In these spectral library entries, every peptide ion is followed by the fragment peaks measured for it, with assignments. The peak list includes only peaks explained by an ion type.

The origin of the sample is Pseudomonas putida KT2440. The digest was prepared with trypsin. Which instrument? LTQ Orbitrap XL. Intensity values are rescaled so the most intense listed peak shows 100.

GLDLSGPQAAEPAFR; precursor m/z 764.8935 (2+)
143.117 | 7 [a2]
171.113 | 8 [b2]
175.119 | 8 [y1]
286.139 | 100 [b3]
490.277 | 74 [y4]
493.757 | 8 [y9^2]
619.312 | 7 [y5]
690.354 | 46 [y6]
761.391 | 21 [y7]
986.503 | 76 [y9]
1043.527 | 87 [y10]
1130.553 | 79 [y11]
Chance of being right: 0.99

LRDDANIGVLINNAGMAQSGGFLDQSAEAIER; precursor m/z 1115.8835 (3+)
304.161 | 24 [y2]
488.279 | 8 [y4]
775.391 | 25 [y7]
798.409 | 20 [b7]
903.449 | 30 [y8]
954.500 | 89 [b9]
1018.483 | 59 [y9]
1067.589 | 44 [b10]
1131.563 | 34 [y10]
1180.679 | 46 [b11]
1335.635 | 15 [y12]
1392.669 | 73 [y13]
1479.713 | 100 [y14]
1607.763 | 24 [y15]
1678.815 | 41 [y16]
1866.867 | 18 [y18]
Chance of being right: 0.99